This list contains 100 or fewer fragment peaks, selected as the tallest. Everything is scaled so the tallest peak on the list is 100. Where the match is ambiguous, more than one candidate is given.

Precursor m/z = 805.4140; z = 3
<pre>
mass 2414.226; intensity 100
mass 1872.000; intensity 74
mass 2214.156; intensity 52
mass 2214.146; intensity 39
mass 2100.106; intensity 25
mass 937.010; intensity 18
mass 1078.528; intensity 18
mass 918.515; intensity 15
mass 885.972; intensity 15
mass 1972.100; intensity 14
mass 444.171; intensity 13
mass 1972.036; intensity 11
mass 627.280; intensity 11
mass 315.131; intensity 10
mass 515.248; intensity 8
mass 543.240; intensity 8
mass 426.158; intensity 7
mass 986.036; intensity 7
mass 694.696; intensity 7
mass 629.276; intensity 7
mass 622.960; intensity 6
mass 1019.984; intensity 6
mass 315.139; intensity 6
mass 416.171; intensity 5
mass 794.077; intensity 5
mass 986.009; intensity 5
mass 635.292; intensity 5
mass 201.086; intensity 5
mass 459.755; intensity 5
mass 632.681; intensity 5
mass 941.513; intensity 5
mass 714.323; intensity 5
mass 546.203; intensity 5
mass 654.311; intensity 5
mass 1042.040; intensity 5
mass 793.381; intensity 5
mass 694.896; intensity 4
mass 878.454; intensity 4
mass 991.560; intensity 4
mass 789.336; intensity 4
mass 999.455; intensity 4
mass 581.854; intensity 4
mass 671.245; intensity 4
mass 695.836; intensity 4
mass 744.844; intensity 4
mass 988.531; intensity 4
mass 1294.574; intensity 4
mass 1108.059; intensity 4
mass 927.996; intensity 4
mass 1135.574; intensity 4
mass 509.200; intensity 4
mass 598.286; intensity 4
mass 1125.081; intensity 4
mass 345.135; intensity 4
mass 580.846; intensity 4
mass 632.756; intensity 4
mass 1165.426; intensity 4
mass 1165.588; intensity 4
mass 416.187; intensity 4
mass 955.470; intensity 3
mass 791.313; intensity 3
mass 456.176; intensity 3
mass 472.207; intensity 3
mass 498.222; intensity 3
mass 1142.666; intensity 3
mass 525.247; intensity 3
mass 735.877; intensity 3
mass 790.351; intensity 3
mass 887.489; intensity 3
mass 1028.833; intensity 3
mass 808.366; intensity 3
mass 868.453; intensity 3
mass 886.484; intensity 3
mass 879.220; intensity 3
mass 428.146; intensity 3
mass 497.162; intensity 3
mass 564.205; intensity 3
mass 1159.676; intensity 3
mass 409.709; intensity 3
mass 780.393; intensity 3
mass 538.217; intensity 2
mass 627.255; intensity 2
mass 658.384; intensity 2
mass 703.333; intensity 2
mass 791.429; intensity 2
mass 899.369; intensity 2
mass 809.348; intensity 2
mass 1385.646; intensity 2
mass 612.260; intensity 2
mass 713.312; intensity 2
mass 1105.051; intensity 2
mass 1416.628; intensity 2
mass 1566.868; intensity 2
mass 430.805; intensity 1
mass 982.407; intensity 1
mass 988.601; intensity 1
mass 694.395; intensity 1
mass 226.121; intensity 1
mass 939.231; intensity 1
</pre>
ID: AENEVTYGYLDKIPFREELK (prob. 90%)
Modified residues: none; Molecular formula: C110H168N26O35; Monoisotopic mass: 2413.2165 Da; Explained intensity: 49%; Bond coverage: 8 of 19; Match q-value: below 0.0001; Protein match: prolyl oligopeptidase (SAMN05444388_101632, A0A1M5GZK3); Protein positions: 60-79; Neutral mass: 2413.220 Da
Annotation: 2414.226 precursor, 1872.000 y15, 2214.146 y18, 2100.106 y17, 918.515 y7, 885.972 y14++, 444.171 b4, 315.131 b3, 515.248 a5, 543.240 b5, 426.158 b4-H2O, 986.036 y16++, 201.086 b2, 459.755 y7++, 1042.040 y17-NH3++, 789.336 b7-H2O, 927.996 y15-NH3++, 472.207 internal-ENEV, 1142.666 y9-NH3, 1159.676 y9, 627.255 b6-NH3, 694.395 y11++

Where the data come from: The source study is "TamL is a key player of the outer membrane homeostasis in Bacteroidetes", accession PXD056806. Derived from Flavobacterium johnsoniae. Sample details: medium: CYE medium. The peptides come from proteins digested with trypsin. Which instrument? timsTOF Pro.